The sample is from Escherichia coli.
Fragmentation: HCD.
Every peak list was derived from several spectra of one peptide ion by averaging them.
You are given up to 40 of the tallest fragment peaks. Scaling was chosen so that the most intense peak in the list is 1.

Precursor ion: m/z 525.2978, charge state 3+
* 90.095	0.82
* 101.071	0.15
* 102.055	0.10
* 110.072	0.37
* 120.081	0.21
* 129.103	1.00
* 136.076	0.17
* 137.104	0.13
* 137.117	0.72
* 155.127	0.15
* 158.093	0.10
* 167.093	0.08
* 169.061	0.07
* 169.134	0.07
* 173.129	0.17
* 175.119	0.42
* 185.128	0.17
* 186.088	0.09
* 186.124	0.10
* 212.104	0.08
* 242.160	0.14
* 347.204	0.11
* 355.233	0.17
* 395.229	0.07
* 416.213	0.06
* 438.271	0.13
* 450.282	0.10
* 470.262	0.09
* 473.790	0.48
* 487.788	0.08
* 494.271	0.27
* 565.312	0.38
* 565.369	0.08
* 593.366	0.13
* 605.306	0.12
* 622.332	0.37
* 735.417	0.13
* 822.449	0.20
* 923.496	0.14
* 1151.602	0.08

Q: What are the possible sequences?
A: KTGK[Label:13C(6)15N(2)]EVTSIQFTAR
Match probability: 99%
Could also be: -

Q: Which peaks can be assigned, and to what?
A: imm Q = 101.07; imm E = 102.06; imm F = 120.08; y1-NH3+ = 158.09; y1+ = 175.12; y3+ = 347.20; y4+ = 494.27; y5-NH3+ = 605.31; y5+ = 622.33; y6+ = 735.42; y7+ = 822.45; y8+ = 923.50; y10+ = 1151.60

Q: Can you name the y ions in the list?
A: y1, y3, y4, y5, y6, y7, y8 and y10.